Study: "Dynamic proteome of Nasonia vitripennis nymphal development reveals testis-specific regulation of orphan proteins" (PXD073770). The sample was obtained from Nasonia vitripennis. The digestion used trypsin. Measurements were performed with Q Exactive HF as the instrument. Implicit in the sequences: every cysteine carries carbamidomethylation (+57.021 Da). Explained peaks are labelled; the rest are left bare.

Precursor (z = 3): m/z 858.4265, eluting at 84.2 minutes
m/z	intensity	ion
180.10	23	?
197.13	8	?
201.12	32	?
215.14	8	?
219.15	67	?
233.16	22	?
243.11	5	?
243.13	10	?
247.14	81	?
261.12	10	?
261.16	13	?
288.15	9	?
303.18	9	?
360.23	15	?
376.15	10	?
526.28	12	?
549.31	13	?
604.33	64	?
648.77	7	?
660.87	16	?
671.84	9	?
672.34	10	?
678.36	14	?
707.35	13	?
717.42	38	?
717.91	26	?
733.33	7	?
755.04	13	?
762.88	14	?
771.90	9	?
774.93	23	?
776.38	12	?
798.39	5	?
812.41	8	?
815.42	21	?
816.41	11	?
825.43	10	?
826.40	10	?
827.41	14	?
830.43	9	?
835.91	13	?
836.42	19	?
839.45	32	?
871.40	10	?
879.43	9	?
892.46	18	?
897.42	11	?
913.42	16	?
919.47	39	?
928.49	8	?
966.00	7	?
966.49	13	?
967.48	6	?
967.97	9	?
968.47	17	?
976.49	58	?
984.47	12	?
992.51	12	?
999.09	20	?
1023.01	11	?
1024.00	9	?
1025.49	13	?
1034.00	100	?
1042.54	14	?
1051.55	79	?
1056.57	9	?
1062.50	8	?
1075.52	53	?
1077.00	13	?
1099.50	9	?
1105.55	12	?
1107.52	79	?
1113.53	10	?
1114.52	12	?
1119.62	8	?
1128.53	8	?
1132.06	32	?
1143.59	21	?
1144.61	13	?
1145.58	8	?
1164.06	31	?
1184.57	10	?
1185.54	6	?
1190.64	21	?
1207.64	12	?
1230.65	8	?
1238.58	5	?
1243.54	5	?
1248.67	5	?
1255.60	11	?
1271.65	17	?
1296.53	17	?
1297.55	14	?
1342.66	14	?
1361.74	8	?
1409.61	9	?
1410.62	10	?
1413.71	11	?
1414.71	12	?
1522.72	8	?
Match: unknown
Observed mass: 2572.258 Da